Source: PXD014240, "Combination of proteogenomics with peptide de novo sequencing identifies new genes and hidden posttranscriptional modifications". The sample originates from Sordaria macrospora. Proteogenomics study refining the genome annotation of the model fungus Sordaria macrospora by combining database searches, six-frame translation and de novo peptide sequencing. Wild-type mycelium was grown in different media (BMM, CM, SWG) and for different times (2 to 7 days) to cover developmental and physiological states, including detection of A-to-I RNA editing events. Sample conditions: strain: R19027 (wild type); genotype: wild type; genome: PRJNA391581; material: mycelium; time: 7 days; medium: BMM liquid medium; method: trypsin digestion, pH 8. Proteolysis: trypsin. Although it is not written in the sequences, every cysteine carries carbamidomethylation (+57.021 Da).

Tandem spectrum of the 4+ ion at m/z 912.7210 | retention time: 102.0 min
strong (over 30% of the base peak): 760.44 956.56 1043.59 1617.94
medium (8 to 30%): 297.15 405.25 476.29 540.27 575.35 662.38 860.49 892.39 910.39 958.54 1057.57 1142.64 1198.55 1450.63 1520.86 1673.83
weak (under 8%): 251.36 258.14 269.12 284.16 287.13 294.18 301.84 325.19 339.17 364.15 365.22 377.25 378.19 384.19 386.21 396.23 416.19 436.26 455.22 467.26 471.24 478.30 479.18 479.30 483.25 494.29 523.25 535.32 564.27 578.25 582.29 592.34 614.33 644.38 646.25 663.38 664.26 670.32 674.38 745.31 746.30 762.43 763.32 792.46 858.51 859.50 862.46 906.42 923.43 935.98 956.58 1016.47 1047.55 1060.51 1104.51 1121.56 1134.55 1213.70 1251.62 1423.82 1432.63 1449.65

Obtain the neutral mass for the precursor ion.
3646.855 Da [(m/z − 1.00728) × 4].

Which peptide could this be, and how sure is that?
1) GQTFDDVFGPSLNAPAQSPTPPPLAVSPVPQVAAFK: secure

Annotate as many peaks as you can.
258.14: int AVS; 269.12: b3-H2O; 284.16: int VSP; 287.13: b3; 294.18: y2; 297.15: int PAQ; 325.19: int VPQ; 364.15: int TFD; 365.22: y3; 384.19: int PAQS; 405.25: int PPPL; 416.19: b4-H2O; 436.26: y4; 467.26: int PQVAA; 476.29: int PPPLA; 478.30: int PPLAV; 479.18: int TFDD; 483.25: int PSLNA; 535.32: y5; 575.35: int PPPLAV; 582.29: int PAQSPT; 592.34: int PVPQVA; 614.33: int PQVAAF; 646.25: b6-H2O; 663.38: y6; 664.26: b6; 745.31: b7-H2O; 746.30: b7-NH3; 760.44: y7; 763.32: b7; 859.50: y8; 892.39: b8-H2O; 910.39: b8; 956.56: y9; 1043.59: y10; 1142.64: y11; 1213.70: y12; 1423.82: y14; 1432.63: b14-NH3; 1449.65: b14; 1520.86: y15; 1617.94: y16

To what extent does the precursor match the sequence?
The error is -3.4 ppm, given a calculated m/z of 912.7241.

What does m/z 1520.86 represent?
The signal at m/z 1520.86 corresponds to y15, namely the last 15 residues (PPLAVSPVPQVAAFK), charge 1+.

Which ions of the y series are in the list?
y2, y3, y4, y5, y6, y7, y8, y9, y10, y11, y12, y14, y15 and y16.

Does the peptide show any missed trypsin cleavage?
Missed sites: 0.